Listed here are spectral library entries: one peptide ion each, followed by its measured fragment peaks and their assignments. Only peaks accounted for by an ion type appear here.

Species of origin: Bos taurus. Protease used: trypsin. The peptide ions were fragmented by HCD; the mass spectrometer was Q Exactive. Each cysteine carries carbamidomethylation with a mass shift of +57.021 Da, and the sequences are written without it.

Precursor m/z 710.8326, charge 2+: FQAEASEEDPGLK
[
147.1133/143 (y1)
259.1077/192 (b2-17)
268.1654/53 (internal PGL)
276.1341/667 (b2)
347.1715/212 (b3)
414.2712/999 (y4)
476.2133/69 (b4)
529.3005/54 (y5)
628.3006/46 (y12-18(2+))
628.7927/48 (y12-17(2+))
658.3378/74 (y6)
702.3290/46 (prec-17(2+))
787.3896/56 (y7)
874.4197/289 (y8)
945.4528/264 (y9)
1056.4780/41 (y10-18)
1074.4968/189 (y10)
1127.5078/35 (y11-18)
1145.5334/727 (y11)
1256.5692/56 (y12-17)
]
Est. probability: 0.99

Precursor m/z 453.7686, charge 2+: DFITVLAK
[
147.1134/239 (y1)
201.1233/211 (y2-17)
235.1084/999 (a2)
263.1034/166 (b2)
331.2308/100 (y3)
430.3039/149 (y4)
531.3480/324 (y5)
644.4412/385 (y6)
]
Est. probability: 0.99

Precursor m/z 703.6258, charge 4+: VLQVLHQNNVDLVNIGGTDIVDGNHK
[
147.1129/410 (y1)
185.1649/973 (a2)
213.1597/423 (b2)
228.1326/252 (internal IGG)
327.2020/123 (internal LVN)
341.2162/263 (b3)
442.2253/182 (internal NVDL)
455.2325/277 (y4)
515.2750/136 (b9-17(2+))
523.7845/281 (b9(2+))
556.7671/177 (y11(2+))
570.2585/225 (y5)
613.3057/128 (y12(2+))
622.3212/135 (b11-17(2+))
630.8291/234 (b11(2+))
669.3276/250 (y6)
670.3387/448 (y13(2+))
719.8698/156 (y14(2+))
833.9120/221 (y16(2+))
834.4073/339 (y16(2+)+i)
897.4312/149 (y8)
1037.5031/142 (y10-18)
1055.5002/252 (y10)
1094.5106/177 (y11-18)
1112.5347/999 (y11)
1260.6713/152 (b11)
1339.6387/215 (y13)
]
Est. probability: 0.99

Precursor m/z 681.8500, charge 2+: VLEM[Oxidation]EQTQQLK
[
147.1129/278 (y1)
185.1649/976 (a2)
213.1599/464 (b2)
260.1971/212 (y2)
342.2015/148 (b3)
370.2450/61 (y3-18)
371.2289/60 (y3-17)
388.2545/208 (y3)
390.1700/54 (internal LEM[Oxidation])
405.1423/68 (internal M[Oxidation]EQ)
479.2538/61 (y8-64(2+))
489.2375/83 (b4)
499.2878/77 (y4-17)
511.2506/133 (y8(2+))
516.3146/146 (y4)
566.7706/53 (y9-18(2+))
575.7715/86 (y9(2+))
600.3215/56 (y10-64(2+))
617.3603/425 (y5)
632.3150/167 (y10(2+))
649.8484/158 (prec-64(2+))
728.3914/111 (y6-17)
745.4232/331 (y6)
830.3651/999 (b7-17)
856.4464/117 (y7-18)
874.4716/430 (y7)
1021.4965/398 (y8)
1086.5436/283 (y9-64)
1103.5046/50 (b9)
1132.5249/152 (y9-18)
1150.5437/535 (y9)
]
Est. probability: 0.99